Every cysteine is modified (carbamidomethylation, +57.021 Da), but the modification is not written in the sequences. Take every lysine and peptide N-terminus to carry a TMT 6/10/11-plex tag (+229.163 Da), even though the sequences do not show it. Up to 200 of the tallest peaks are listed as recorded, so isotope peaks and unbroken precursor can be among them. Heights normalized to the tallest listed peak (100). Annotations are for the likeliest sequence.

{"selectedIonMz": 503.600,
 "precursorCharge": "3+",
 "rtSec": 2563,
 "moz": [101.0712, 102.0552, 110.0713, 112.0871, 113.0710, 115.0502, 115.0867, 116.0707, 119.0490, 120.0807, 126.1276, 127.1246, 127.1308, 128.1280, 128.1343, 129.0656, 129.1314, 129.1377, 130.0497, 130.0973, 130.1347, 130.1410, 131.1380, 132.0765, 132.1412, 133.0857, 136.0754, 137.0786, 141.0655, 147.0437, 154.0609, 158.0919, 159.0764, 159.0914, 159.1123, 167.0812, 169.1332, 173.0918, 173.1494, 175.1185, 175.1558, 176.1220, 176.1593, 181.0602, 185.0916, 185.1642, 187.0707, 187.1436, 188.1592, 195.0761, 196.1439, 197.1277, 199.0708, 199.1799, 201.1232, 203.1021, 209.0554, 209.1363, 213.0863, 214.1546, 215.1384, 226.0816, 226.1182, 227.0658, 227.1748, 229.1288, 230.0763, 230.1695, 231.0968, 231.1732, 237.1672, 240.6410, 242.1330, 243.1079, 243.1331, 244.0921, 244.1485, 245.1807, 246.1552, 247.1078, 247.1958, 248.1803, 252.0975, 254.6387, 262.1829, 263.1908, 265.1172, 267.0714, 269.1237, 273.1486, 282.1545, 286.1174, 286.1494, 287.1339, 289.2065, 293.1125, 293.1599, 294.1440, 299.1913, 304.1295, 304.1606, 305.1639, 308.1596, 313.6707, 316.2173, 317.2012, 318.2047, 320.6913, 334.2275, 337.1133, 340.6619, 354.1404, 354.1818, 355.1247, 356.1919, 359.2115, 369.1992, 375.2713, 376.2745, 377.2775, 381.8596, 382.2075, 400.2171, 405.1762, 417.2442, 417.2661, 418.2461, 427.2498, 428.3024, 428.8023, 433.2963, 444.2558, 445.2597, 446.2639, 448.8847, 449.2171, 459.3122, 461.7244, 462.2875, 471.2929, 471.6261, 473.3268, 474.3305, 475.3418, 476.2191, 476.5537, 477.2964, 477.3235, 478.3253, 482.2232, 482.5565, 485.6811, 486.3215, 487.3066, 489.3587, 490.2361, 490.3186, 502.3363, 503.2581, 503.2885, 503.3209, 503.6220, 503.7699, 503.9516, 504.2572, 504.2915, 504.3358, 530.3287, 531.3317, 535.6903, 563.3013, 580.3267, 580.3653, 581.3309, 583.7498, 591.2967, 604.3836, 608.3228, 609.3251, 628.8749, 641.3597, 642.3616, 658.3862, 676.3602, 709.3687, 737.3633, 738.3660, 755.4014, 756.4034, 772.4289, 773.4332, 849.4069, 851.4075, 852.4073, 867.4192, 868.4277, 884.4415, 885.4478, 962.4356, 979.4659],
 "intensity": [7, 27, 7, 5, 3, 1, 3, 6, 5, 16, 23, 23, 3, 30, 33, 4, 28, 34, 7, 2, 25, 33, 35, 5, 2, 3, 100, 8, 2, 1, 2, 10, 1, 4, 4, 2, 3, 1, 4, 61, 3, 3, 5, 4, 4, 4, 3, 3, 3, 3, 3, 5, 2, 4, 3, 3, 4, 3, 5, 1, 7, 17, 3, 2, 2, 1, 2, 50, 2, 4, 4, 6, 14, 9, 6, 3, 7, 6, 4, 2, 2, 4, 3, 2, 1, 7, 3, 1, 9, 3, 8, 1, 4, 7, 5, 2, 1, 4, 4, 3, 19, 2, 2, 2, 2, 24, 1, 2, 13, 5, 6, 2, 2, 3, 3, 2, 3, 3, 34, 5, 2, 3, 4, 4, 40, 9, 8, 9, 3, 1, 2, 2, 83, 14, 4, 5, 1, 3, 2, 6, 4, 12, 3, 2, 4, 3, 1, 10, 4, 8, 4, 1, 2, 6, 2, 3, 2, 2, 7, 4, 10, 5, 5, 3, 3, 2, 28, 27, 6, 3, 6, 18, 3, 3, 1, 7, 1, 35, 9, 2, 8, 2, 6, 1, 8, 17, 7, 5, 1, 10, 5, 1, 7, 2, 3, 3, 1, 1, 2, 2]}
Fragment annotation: immonium Q (101.0712) | immonium E (102.0552) | immonium R-17 (112.0871) | tag reporter (126.1276) | tag reporter (127.1246) | tag reporter (127.1308) | tag reporter (128.1280) | tag reporter (128.1343) | tag reporter (129.1314) | tag reporter (129.1377) | tag reporter (130.1347) | tag reporter (130.1410) | tag reporter (131.1380) | tag reporter M+1 (132.1412) | immonium Y (136.0754) | immonium Y M+1 (137.0786) | y1-17 (158.0919) | y1 (175.1185) | y1 M+1 (176.1220) | internal-LL-28 (199.1799) | internal-LE-28 (215.1384) | internal-EN-18 (226.0816) | internal-LL (227.1748) | whole tag (230.1695) | whole tag M+1 (231.1732) | internal-NQ (243.1079) | internal-LE (243.1331) | internal-EN (244.0921) | internal-YE-28 (265.1172) | y2-18 (286.1494) | y2-17 (287.1339) | a1 (289.2065) | internal-YE (293.1125) | y2 (304.1606) | y2 M+1 (305.1639) | b1 (317.2012) | b1 M+1 (318.2047) | y5-18^2 (320.6913) | internal-NQL (356.1919) | y3-17 (400.2171) | y3 (417.2442) | a2 (417.2661) | y3 M+1 (418.2461) | b2-18 (427.2498) | b2 (445.2597) | b2 M+1 (446.2639) | y4 (530.3287) | y4 M+1 (531.3317) | a3 (580.3267) | a3 M+1 (581.3309) | b3-17 (591.2967) | b3 (608.3228) | b3 M+1 (609.3251) | y5-17 (641.3597) | y5-17 M+1 (642.3616) | y5 (658.3862) | a4 (709.3687) | b4 (737.3633) | b4 M+1 (738.3660) | y6-17 (755.4014) | y6-17 M+1 (756.4034) | y6 (772.4289) | y6 M+1 (773.4332) | b5 (851.4075) | b5 M+1 (852.4073) | y7-17 (884.4415) | y7-17 M+1 (885.4478) | b6-17 (962.4356) | b6 (979.4659)
Peptide call: SQYENQLLER (confidence 0.99)
PTMs: only the fixed ones
Formula: C62[13C]4H106N17[15N]O22
Explained intensity: 65%
Organism: Mus musculus
Measured neutral mass: 1507.778 Da

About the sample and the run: Sample: Mus musculus. Sample conditions: material: CD4+ T cell blasts; extract: streptavidin affinity purification; mixed: p110δ-AviTag vs control pull-down, unstimulated vs TCR-stimulated. The proteins had been digested by trypsin. These are HCD spectra acquired on Q Exactive Plus.